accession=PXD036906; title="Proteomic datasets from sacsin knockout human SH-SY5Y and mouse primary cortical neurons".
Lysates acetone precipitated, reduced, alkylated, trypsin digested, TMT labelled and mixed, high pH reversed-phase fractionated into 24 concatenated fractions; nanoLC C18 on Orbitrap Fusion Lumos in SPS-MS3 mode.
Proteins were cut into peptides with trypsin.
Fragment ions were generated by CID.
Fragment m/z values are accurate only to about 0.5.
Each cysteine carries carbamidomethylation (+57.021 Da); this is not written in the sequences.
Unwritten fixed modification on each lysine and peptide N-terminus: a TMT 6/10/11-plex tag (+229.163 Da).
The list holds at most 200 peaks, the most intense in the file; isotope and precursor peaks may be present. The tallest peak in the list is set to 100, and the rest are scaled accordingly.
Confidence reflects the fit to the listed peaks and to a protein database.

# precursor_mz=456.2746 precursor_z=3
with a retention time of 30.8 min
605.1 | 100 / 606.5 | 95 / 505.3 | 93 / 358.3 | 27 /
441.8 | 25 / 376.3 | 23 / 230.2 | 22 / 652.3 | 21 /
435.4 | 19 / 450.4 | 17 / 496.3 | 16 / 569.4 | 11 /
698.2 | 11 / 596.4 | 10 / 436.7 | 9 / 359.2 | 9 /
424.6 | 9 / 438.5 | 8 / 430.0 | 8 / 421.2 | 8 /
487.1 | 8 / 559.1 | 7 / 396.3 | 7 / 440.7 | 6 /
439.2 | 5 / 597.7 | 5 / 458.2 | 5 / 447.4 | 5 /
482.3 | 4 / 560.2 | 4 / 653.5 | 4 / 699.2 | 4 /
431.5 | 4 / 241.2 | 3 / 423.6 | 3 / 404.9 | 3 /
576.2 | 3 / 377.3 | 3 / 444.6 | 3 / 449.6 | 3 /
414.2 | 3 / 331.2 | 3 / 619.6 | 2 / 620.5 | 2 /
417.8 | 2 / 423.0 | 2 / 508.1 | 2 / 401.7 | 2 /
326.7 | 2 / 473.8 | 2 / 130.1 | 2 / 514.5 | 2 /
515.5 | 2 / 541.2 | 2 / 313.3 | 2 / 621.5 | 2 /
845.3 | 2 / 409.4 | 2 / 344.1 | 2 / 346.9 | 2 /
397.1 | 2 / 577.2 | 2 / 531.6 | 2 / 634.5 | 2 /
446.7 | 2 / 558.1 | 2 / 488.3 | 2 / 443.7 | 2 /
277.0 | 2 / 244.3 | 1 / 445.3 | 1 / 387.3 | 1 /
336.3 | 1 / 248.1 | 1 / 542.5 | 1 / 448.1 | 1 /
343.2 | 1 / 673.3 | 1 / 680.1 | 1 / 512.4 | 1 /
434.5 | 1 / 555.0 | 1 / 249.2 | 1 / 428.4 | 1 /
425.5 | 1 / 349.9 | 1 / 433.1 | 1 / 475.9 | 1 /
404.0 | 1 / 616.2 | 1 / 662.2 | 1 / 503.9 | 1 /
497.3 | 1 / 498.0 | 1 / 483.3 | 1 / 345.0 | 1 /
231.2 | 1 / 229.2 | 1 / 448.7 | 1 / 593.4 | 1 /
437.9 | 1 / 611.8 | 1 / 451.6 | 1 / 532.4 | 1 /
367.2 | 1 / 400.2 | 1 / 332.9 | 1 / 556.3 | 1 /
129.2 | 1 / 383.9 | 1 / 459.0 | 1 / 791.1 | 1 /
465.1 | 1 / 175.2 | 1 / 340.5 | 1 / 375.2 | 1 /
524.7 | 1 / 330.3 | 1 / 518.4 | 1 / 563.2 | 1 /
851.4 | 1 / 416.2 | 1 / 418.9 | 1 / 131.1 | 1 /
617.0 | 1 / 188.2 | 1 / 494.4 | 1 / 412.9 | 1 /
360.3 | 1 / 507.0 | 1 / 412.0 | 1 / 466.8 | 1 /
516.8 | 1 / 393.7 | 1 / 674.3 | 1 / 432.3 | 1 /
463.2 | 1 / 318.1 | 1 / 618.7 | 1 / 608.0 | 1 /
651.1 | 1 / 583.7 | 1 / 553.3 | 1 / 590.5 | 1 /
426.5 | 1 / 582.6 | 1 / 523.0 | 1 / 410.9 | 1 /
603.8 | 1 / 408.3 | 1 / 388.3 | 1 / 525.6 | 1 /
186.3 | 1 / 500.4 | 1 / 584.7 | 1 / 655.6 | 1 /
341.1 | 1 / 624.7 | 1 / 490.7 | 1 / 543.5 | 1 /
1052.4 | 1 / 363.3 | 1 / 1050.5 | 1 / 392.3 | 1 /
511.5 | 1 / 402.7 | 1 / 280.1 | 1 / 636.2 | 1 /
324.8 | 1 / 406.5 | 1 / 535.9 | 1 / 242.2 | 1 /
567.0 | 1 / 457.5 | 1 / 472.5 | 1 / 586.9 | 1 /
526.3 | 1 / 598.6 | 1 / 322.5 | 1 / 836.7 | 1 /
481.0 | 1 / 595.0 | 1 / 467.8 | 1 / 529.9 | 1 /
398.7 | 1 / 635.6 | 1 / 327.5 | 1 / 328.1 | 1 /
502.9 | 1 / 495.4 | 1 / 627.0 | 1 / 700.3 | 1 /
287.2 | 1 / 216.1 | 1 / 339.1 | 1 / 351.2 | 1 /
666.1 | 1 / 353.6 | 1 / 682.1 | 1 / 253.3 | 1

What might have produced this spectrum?
EVTRFEK (fairly confident)

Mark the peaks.
326.7 y3^2, 358.3 b4^2 or y1-H2O, 376.3 y1, 377.3 y1 M+1, 404.9 y4^2, 450.4 p-H2O^3, 505.3 y2, 559.1 b3, 652.3 y3

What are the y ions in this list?
y1, y2, y3 and y4.

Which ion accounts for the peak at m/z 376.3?
At m/z 376.3 the ion is y1, which denotes the last residue (K), charge 1+.

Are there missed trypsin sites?
1; cleavage was missed after R4.